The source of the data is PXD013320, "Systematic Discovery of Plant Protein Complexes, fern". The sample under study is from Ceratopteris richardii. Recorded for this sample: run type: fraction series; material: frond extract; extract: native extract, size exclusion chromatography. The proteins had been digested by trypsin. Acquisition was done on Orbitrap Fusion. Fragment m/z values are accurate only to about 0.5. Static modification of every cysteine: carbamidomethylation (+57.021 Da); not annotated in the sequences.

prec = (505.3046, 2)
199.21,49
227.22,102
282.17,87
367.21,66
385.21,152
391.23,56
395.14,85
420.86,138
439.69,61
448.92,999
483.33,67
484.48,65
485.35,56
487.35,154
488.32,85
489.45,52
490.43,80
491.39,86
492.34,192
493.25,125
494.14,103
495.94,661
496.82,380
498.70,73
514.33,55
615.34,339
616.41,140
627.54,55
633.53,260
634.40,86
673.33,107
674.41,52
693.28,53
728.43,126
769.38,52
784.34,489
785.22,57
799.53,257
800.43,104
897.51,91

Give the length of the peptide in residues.
The peptide is 9 residues long.

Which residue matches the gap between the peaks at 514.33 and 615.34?
The interval measures 101.01 and matches threonine (T), residue mass 101.05.

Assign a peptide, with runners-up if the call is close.
* LPALTEPIR	confident

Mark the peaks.
y3 +PIR 385.21
y4 +E 514.33
y5 +T 615.34
y6 +L 728.43
y7 +A 799.53
y8(2+) +P 448.92
b3 +LPA 282.17
b4 +L 395.14
y7-H2O(2+) 391.23
parent-H2O(2+) 495.94
y5 isotope 616.41
y7 isotope 800.43

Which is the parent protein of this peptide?
Uncharacterized protein (KP509_12G082700, A0A8T2TKM8), residues 486 to 494.

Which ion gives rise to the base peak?
For m/z 448.92, the assignment is y8(2+): the last 8 residues (PALTEPIR), charge 2+.

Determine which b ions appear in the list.
b3 and b4.

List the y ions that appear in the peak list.
y3, y4, y5, y6, y7 and y8.